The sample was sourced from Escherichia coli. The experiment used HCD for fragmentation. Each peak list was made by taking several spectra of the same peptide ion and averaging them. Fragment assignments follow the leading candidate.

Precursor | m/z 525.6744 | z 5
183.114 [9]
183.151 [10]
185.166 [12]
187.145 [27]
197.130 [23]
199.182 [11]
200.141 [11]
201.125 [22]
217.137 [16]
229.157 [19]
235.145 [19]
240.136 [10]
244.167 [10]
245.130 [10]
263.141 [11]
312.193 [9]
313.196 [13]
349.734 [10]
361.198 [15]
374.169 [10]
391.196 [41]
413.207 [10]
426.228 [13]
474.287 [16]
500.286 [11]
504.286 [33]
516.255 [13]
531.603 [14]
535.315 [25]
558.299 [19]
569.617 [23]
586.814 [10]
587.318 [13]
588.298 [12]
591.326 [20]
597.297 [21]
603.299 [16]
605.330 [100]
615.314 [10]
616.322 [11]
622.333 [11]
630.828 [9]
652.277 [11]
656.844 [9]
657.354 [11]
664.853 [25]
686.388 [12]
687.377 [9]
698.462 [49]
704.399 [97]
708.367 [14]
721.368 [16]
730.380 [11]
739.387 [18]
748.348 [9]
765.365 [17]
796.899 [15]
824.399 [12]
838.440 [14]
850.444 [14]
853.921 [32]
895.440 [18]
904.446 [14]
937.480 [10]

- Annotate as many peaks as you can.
  y3 +TDR at 391.196, y4 +I at 504.286, y5 +T at 605.330, y6 +V at 704.399, b6 at 615.314, b11²⁺ at 586.814, b12²⁺ +A at 622.333, b14²⁺ +SF at 739.387, b15²⁺ +N(deam) at 796.899, b15³⁺ at 531.603, b16²⁺ +N at 853.921, b16³⁺ at 569.617, b17²⁺ +T at 904.446, b17³⁺ at 603.299, y3-NH3 at 374.169, y5-H2O at 587.318, y5-NH3 at 588.298, y6-H2O at 686.388, y6-NH3 at 687.377, b2-NH3 at 240.136, b13-H2O²⁺ at 656.844, b14-H2O²⁺ at 730.380, b17-H2O²⁺ at 895.440, VT-H2O internal at 183.114, VT internal at 201.125, b13-H2O²⁺+i at 657.354

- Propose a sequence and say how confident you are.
  KQVSDGVAHIHASFN(deam)NTIVTITDR
Match confidence: 0.85
Lower-ranked matches: KQVSDGVAHIHASFNN(deam)TIVTITDR (prob. 0.15)